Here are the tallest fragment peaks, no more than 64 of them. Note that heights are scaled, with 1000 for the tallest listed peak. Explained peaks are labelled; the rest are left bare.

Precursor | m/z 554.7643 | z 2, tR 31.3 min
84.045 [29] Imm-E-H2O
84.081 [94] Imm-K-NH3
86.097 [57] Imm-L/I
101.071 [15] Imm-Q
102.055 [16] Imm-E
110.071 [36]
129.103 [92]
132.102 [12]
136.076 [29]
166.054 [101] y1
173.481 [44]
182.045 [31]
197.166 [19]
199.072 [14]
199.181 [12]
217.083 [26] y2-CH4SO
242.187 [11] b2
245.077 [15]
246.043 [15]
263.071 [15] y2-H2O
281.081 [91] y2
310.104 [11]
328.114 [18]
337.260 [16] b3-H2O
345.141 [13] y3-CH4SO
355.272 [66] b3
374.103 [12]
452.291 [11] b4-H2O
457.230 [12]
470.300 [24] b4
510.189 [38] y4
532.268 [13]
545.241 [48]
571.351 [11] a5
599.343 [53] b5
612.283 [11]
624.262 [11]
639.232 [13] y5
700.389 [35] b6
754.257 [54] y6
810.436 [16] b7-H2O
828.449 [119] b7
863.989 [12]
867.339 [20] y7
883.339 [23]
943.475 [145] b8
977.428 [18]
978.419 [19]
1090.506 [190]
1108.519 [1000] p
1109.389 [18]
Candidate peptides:
* KLIDETQDM[Oxidation] [99%]
Modifications: oxidation on M9
Chemical formula: C45H77N11O19S
Theoretical neutral mass: 1107.5118 Da
Share of listed intensity explained: 74%
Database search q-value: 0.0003

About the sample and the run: The sample was prepared from Homo sapiens. Conditions of this sample: run type: fraction series; strain: SK-N-MC expressing HLA-A*02:01; material: cells; health: Ewing sarcoma; treatment: untreated; extract: HLA class I peptides (bb7.2 immunoprecipitation); fraction: 5. No digest: the peptides were measured without adding a protease. Mass spectrometer used: Orbitrap Fusion.